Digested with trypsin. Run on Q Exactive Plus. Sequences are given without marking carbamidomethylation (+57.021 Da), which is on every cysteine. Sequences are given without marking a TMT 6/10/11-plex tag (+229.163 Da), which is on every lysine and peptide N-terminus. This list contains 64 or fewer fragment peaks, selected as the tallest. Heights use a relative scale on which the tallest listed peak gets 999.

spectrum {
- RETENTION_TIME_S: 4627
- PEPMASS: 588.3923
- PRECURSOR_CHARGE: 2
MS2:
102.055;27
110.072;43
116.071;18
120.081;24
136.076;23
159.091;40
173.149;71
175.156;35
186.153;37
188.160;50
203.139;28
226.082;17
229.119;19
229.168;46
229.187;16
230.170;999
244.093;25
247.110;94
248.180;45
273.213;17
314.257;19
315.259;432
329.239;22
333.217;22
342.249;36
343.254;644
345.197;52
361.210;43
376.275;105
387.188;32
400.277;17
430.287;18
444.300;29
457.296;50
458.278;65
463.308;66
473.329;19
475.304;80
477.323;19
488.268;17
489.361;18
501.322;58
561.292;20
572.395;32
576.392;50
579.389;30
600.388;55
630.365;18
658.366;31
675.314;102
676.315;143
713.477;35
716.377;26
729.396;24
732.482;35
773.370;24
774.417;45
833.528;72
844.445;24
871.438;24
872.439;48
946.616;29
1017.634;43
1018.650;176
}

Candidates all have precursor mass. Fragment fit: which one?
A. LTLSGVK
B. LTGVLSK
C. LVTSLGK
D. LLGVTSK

Answer: B

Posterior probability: 98%
What each peak is: whole tag (230.17) | a1+ (315.26) | b1+ (343.25) | y1+ (376.28) | b2+ (444.30) | y2+ (463.31) | a3+ (473.33) | b3+ (501.32) | a4+ (572.40) | y3+ (576.39) | precursor-H2O++ (579.39) | b4+ (600.39) | b5+ (713.48) | y5+ (732.48) | y6+ (833.53)